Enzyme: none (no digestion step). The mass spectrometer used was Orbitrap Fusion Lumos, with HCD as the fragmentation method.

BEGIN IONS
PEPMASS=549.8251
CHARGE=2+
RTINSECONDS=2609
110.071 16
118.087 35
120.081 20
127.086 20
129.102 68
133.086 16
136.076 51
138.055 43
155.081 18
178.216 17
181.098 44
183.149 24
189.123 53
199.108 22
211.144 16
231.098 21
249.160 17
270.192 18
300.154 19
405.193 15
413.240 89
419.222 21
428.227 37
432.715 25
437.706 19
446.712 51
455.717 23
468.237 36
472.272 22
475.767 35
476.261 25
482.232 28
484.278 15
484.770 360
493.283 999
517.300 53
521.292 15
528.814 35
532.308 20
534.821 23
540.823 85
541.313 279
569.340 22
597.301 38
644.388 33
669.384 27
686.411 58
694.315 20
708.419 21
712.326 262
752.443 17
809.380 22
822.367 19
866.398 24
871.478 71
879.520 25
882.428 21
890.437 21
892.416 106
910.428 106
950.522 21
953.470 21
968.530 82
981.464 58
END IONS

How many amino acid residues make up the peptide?
Peptide length = 9 residues.

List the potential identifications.
1. LPYRRPPSI | 0.99

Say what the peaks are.
136.076: immonium Y, 183.149: a(2), 211.144: b(2), 413.240: y(4), 475.767: b(8)-NH3++, 484.278: b(8)++, 484.770: y(8)-NH3++, 493.283: y(8)++, 540.823: parent-H2O++, 541.313: parent-NH3++, 569.340: y(5), 669.384: b(5)-NH3, 686.411: b(5), 708.419: y(6)-NH3, 871.478: y(7)-NH3, 950.522: b(8)-NH3, 968.530: y(8)-NH3

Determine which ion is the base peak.
Assignment for m/z 493.283: y(8)++, i.e. the last 8 residues (PYRRPPSI), charge 2+.

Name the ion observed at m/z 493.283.
That's y(8)++ at m/z 493.283, in other words the last 8 residues (PYRRPPSI), charge 2+.

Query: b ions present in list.
b2, b5 and b8.